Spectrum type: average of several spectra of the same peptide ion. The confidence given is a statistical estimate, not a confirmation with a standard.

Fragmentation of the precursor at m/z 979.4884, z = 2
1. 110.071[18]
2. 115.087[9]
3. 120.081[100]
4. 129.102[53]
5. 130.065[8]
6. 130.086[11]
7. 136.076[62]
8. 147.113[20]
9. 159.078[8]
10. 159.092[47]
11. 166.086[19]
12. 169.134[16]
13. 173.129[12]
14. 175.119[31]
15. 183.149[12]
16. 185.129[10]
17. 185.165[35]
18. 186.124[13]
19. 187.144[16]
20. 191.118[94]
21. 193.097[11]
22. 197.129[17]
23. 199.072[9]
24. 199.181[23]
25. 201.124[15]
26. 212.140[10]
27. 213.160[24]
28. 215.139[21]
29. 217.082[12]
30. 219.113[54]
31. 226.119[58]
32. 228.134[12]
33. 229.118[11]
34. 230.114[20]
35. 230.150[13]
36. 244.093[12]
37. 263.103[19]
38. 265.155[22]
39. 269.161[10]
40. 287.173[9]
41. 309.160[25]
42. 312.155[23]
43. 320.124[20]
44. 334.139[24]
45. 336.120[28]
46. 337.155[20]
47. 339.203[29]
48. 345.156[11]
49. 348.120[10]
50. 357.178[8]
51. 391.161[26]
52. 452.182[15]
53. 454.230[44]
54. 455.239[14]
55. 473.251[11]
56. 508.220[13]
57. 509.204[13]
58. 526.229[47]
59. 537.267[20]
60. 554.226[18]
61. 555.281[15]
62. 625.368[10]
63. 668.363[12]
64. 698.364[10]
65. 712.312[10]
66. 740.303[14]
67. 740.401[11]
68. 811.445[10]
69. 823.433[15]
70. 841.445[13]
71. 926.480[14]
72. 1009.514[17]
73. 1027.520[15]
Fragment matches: {"166.09": "y1 +F", "265.16": "y2 +V", "219.11": "b2 +AF", "334.14": "b3 +D", "391.16": "b4 +G", "554.23": "b5 +Y", "740.30": "b6 +W", "191.12": "a2", "526.23": "a5", "712.31": "a6", "269.16": "int GTK-H2O", "287.17": "int GTK", "320.12": "int FDG", "336.12": "int DGY", "339.20": "int PQI", "345.16": "int WGT", "357.18": "int QID", "454.23": "int PQID", "473.25": "int WGTK", "508.22": "int YWGT", "555.28": "int PQIDT", "668.36": "int PQIDTL", "120.08": "imm F", "136.08": "imm Y", "159.09": "imm W", "455.24": "int PQID isotope"}
Possible peptides:
1. AFDGYWGTKPQIDTLVF (probable, 90%)
Molecular formula: C94H132N20O26
Calculated mass: 1956.9622 Da
Intensity explained: 49%
Source protein: Dipeptide-binding protein (dppA, P23847)
Residues: 228-244
Taxon: Escherichia coli
Order taken from the database: A1-F2, G7-L15

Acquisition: The sample was obtained from Escherichia coli. The method of fragmentation was HCD.